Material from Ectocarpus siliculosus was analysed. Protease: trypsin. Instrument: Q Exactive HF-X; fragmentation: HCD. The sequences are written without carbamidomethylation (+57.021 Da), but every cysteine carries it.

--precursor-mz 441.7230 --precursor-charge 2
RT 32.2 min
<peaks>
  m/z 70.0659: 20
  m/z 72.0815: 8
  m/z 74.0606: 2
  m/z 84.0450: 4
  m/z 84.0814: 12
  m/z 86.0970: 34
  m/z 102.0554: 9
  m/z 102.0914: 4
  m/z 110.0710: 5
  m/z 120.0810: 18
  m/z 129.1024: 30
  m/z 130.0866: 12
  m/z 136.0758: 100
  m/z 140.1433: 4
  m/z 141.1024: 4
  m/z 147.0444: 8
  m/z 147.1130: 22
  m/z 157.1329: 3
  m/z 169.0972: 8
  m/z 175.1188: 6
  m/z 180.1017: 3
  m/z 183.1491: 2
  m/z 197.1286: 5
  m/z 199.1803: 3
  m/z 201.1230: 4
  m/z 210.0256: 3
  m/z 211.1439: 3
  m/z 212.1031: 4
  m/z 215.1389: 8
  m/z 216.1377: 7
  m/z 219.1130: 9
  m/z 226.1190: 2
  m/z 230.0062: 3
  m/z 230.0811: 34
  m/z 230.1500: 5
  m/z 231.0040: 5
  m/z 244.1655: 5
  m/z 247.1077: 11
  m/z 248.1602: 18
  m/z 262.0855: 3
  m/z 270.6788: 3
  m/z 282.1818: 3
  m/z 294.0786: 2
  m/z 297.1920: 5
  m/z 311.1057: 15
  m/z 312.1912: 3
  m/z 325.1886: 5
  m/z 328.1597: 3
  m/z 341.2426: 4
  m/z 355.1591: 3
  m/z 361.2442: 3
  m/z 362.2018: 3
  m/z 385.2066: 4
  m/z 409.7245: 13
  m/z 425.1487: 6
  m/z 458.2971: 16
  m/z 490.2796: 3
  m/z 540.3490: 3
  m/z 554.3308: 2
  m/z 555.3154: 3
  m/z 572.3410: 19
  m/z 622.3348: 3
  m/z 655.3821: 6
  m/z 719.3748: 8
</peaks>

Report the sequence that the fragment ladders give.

Precursor at m/z 441.7230 and 2+, hence neutral mass 881.431 Da.

y series, read from the C-terminus, starting from water plus a proton (19.018):
y1 147.1130: +128.0952 = K
y2 248.1602: +101.0472 = T
y3 361.2442: +113.0840 = L/I
y4 458.2971: +97.0529 = P
y5 572.3410: +114.0439 = N
y6 719.3748: +147.0338 = M(+15.99)
Last y -> MH+ (whole peptide): 163.06 = Y

b series from the N-terminal end, starting value H+ (1.007):
b2 311.1057: +310.0984 = a gap that may be M(+15.99) + Y (this step gives no order)
b3 425.1487: +114.0430 = N

Matched to YM[+15.9949]NPLTK, 881.432 Da calc. The ladders do not distinguish L from I.

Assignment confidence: 0.99
Fragment ions: 136.0758 [imm. Y]; 86.0970 [imm. L/I]; 129.1024 [y1-H2O]; 147.1130 [y1]; 70.0659 [imm. P]; 572.3410 [y5]; 248.1602 [y2]; 458.2971 [y4]; 311.1057 [b2]; 409.7245 [p-CH4SO^2]; 130.0866 [y1-NH3]; 84.0814 [imm. K-NH3]; 247.1077 [b2-CH4SO]; 215.1389 [internal-LT]; 719.3748 [y6]; 425.1487 [b3]; 325.1886 [internal-NPL]; 197.1286 [internal-LT-H2O]; 230.1500 [y2-H2O]; 212.1031 [internal-NP]; 312.1912 [internal-PLT]; 555.3154 [y5-NH3]; 211.1439 [internal-PL]; 361.2442 [y3]; 262.0855 [internal-M[+15.9949]N]; 183.1491 [internal-PL-CO]; 554.3308 [y5-H2O]; 74.0606 [imm. T]